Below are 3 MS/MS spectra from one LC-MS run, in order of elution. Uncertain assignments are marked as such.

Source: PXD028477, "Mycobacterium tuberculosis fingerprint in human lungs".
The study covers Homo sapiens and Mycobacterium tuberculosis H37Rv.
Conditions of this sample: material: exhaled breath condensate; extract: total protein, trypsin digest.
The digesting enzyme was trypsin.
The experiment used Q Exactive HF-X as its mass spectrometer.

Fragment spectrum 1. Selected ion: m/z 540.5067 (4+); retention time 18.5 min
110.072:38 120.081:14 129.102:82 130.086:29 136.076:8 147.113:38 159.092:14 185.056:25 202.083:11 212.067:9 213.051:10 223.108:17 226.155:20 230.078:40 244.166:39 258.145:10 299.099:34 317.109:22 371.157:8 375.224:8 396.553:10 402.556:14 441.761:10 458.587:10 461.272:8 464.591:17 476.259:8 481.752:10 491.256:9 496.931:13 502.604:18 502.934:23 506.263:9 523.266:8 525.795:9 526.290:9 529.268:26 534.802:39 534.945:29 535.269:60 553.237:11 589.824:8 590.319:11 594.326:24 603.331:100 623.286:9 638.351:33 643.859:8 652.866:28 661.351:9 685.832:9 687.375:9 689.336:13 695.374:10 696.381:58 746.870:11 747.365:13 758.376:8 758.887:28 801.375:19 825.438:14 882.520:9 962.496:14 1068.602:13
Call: unknown
Observed mass: 2157.998 Da

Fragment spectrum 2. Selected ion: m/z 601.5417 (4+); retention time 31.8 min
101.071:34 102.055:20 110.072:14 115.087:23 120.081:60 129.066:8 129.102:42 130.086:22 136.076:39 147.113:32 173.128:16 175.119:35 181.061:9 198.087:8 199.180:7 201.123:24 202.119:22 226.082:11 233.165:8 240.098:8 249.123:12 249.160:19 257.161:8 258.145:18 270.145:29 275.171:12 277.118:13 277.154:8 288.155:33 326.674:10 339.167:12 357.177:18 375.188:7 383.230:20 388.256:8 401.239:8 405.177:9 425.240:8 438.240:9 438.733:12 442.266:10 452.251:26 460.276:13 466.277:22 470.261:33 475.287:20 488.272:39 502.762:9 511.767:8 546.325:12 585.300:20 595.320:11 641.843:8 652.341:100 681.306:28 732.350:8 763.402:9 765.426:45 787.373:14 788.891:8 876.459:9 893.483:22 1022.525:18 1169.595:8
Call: not identified
Observed mass: 2402.138 Da

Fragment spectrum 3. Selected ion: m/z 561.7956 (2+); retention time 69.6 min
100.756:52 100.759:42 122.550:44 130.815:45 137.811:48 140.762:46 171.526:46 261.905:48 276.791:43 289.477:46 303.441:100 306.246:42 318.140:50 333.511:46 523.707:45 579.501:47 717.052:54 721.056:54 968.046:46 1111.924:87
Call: unidentified
Observed mass: 1121.577 Da